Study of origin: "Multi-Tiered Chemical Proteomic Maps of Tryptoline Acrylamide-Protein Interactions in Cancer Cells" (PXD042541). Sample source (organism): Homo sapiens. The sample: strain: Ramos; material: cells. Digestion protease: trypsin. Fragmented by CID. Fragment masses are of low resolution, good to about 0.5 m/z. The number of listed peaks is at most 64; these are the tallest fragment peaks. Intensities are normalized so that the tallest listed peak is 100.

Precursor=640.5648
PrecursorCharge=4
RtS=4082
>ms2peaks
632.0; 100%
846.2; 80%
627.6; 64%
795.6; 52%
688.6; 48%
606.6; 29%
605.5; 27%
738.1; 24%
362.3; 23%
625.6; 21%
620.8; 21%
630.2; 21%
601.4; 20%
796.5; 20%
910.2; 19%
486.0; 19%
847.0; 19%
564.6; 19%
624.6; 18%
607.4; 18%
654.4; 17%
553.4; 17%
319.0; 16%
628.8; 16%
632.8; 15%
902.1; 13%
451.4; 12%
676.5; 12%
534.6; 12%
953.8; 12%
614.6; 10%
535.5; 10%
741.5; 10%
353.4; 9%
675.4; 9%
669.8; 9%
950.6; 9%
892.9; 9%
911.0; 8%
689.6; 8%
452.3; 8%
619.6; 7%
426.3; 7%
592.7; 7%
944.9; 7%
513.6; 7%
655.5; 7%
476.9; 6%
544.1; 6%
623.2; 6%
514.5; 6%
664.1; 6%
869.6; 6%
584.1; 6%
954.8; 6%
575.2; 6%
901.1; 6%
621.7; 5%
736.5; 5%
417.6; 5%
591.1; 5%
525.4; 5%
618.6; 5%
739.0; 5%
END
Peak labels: 846.2 (y_13++), 795.6 (y_12++), 688.6 (y_10++), 738.1 (y_11++), 910.2 (y_14++), 654.4 (b_3), 553.4 (b_2), 953.8 (y_15++), 741.5 (b_4 or b_16+++), 669.8 (y_16+++), 655.5 (b_3 M+1), 869.6 (b_5), 525.4 (a_2)
Match: (tmtpro)-FTTSQTDVYADHLDWHYR, probability 98%
Modified residues: a TMTpro tag on the N-terminus
Formula: C110[13C]7H164N28[15N]2O35
Intensity explained: 29%
Cleavages seen: 7 of 17
Protein match: Pre-mRNA cleavage complex 2 protein Pcf11 (PCF11, O94913)
Measured neutral mass: 2558.230 Da
Residues whose order the peaks leave open: F1-T2, Y9-R18